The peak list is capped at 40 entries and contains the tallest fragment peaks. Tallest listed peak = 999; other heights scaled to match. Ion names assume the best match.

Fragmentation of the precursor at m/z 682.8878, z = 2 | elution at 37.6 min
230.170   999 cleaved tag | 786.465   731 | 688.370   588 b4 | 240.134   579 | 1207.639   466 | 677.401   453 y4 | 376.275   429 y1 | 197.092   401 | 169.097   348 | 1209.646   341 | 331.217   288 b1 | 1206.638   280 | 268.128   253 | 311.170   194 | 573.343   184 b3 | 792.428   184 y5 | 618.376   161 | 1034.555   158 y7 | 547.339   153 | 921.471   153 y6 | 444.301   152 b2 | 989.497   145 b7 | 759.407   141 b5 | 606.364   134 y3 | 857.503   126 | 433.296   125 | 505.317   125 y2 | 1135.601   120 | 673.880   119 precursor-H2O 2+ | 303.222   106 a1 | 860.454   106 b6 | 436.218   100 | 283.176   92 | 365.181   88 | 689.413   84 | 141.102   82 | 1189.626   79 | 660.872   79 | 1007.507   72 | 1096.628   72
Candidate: (tmt)-TLEDATEK(tmt)
Probability correct: 0.99
Calculated mass: 1363.7601 Da; Share of listed intensity explained: 47%; Bond coverage: 7 of 7; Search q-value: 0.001; Protein's organism: Drosophila melanogaster; Observed mass: 1363.761 Da; Residues the ladder does not order: none

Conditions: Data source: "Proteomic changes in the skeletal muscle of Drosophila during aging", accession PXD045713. The sample analysed here came from Drosophila melanogaster. Recorded for this sample: run type: fraction series; strain: w1118; material: thorax (skeletal muscle), male; mixed conditions: age 1 week and 8 weeks; fraction: 3. The protein sample was treated with trypsin for digestion. The instrument was Orbitrap Fusion, and the fragmentation method was HCD.